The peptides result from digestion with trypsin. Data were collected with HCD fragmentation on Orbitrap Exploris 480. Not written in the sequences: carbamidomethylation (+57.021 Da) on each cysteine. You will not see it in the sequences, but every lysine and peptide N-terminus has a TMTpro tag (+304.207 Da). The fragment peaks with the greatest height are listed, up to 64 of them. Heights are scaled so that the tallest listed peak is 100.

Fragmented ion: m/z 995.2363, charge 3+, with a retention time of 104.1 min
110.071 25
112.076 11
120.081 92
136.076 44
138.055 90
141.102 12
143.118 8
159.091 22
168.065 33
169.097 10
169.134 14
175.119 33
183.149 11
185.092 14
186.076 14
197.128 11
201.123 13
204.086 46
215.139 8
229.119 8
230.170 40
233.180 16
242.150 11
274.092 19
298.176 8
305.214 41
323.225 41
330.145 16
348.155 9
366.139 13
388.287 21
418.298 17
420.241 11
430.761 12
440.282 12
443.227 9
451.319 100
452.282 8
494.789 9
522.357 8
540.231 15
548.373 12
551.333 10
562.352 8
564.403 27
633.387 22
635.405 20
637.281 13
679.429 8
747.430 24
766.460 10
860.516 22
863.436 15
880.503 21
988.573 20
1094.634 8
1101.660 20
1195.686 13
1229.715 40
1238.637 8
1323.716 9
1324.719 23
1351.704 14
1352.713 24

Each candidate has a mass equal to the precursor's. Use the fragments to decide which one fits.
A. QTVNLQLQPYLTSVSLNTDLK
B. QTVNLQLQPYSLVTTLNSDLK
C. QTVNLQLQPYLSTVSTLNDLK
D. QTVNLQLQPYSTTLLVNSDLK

Option B, QTVNLQLQPYSLVTTLNSDLK.

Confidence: confident, 99%
Labelled peaks:
136.076,Y immonium
305.214,tag ion
330.145,PYS-H2O internal
348.155,PYS internal
451.319,y1
564.403,y2
633.387,b3
679.429,y3
747.430,b4
766.460,y4
860.516,b5
880.503,y5
988.573,b6
1094.634,y7
1101.660,b7
1195.686,y8
1229.715,b8